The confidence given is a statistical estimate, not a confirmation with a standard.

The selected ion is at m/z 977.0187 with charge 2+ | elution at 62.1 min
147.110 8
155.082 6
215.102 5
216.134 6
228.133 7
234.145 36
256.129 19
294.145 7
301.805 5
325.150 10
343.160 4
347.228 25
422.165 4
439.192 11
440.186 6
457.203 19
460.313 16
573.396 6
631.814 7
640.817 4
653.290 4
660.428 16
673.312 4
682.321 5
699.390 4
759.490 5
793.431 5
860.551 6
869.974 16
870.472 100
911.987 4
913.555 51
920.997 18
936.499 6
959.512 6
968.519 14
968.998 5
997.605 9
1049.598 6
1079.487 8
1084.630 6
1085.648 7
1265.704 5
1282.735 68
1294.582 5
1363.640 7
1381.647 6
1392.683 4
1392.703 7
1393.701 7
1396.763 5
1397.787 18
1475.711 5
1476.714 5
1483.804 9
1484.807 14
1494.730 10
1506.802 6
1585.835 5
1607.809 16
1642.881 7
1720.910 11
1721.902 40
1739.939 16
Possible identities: {"[+42.0106]-ATPGTSNPTSHTVSLLLSK": "almost certain"}
Modifications: acetylation on the N-terminus; Molecular formula: C84H141N23O30; Error: +0.7 ppm; Explained intensity: 47%; Bonds covered: 12 of 18; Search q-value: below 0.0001; From protein: TATA-binding protein interacting (TIP20) domain-containing protein (SMACR_07972, A0A8S8ZMD9); Position in protein: 2-20; Protein's organism: Sordaria macrospora
Labelled peaks:
| m/z | ion |
|---|---|
| 234.145 | y2 +SK |
| 347.228 | y3 +L |
| 460.313 | y4 +L |
| 573.396 | y5 +L |
| 660.428 | y6 +S |
| 759.490 | y7 +V |
| 860.551 | y8 +T |
| 997.605 | y9 +H |
| 1084.630 | y10 +S |
| 1282.735 | y12 +PT |
| 1483.804 | y14 +SN |
| 869.974 | y17^2 +PGT |
| 215.102 | b2 +[+42.0106]-AT |
| 216.134 | y2-18 |
| 1265.704 | y12-17 |
| 1720.910 | y17-18 |
| 1721.902 | y17-17 |
| 911.987 | y18-17^2 |
| 294.145 | b3-18 |
| 653.290 | b7-18 |
| 1475.711 | b15-18 |
| 155.082 | PG internal |
| 256.129 | TPG internal |
| 343.160 | PGTS internal |
| 457.203 | PGTSN internal |
| 1476.714 | b15-18 isotope |
| 1484.807 | y14 isotope |

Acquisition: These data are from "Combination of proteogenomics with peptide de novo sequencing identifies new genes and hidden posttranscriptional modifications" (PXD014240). The sample is from Sordaria macrospora. Experimental condition: strain: R19027 (wild type); genotype: wild type; genome: PRJNA391581; material: mycelium; time: 7 days; medium: BMM liquid medium; method: trypsin digestion, pH 8. Cleavage enzyme: trypsin.